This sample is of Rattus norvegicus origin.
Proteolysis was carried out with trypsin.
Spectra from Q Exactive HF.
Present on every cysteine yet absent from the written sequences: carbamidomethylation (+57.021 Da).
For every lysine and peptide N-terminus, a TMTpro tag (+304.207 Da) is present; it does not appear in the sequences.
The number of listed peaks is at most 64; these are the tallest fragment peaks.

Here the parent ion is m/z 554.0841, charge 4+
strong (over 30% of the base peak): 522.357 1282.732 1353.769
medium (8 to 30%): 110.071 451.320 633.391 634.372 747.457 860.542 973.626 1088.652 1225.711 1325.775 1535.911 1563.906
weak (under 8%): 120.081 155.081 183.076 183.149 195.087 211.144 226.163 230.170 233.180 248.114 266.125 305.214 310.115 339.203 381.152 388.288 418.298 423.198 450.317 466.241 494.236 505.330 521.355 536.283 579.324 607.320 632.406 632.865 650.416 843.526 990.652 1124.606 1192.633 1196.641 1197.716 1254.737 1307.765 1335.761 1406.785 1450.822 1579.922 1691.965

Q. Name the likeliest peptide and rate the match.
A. ISEILLDHGAPIQAK
ID confidence: confident, 99%

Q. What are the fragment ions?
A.
110.071	immonium H
183.149	internal PI-CO
195.087	internal HG
211.144	internal PI
226.163	y1++
266.125	internal HGA
305.214	whole tag
310.115	internal DHG
339.203	internal PIQ
381.152	internal DHGA
418.298	b1
423.198	internal LDHG
451.320	y1
505.330	b2
522.357	y2
632.406	y3-H2O
632.865	b9-H2O++
633.391	y3-NH3
634.372	b3
650.416	y3
747.457	b4
843.526	y5-NH3
860.542	b5
973.626	b6
1088.652	b7
1197.716	a8
1225.711	b8
1254.737	a9
1282.732	b9
1325.775	a10
1335.761	b10-H2O
1353.769	b10
1450.822	b11
1535.911	a12
1563.906	b12
1691.965	b13